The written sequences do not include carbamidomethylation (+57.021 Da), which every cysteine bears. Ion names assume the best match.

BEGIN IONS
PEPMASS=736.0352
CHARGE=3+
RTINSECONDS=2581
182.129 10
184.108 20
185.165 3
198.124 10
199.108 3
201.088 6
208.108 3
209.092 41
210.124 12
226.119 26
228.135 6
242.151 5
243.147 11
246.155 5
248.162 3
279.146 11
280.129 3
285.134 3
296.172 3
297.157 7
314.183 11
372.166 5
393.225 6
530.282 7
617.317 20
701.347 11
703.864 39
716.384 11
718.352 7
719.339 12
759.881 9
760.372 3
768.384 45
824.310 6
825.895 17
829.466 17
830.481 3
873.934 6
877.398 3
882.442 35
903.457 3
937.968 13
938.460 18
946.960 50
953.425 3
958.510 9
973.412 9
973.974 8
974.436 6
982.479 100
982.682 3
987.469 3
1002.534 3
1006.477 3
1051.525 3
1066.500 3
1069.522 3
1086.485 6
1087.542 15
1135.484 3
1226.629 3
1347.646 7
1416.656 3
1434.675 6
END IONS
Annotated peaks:
* 246.155 = y2+
* 393.225 = y3+
* 530.282 = y4+
* 617.317 = y5+
* 716.384 = y6+
* 829.466 = y7+
* 958.510 = y8+
* 1087.542 = y9+
* 703.864 = y11++
* 768.384 = y12++
* 825.895 = y13++
* 882.442 = y14++
* 946.960 = y15++
* 982.479 = y16++
* 243.147 = b2+
* 314.183 = b3+
* 1226.629 = y10-NH3+
* 759.881 = y12-NH3++
* 873.934 = y14-NH3++
* 937.968 = y15-H2O++
* 938.460 = y15-NH3++
* 973.974 = y16-NH3++
* 226.119 = b2-NH3+
* 296.172 = b3-H2O+
* 297.157 = b3-NH3+
* 201.088 = int AE
* 285.134 = int HF
* 372.166 = int SHF
Ranked matches:
  NKAELDEYREELVSHFAR, 99%
Mods: none | Calculated mass: 2205.0814 Da | Mass error: +1.1 ppm | Cleavages seen: 14 of 17 | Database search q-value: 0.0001 | Precursor neutral mass: 2205.084 Da | Residues the ladder does not order: N1-K2, Y8-R9, A17-R18

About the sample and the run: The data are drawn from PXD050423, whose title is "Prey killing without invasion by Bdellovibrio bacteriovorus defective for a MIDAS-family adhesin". Experimental condition: organism: Escherichia coli prey with Bdellovibrio bacteriovorus predator; strain: B. bacteriovorus HD100 Δbd0875 on E. coli S17-1; material: empty bdelloplasts enriched by Percoll gradient; genotype: predator deletion of bd0875 (MIDAS adhesin). Digested with trypsin. Acquired on Q Exactive with HCD.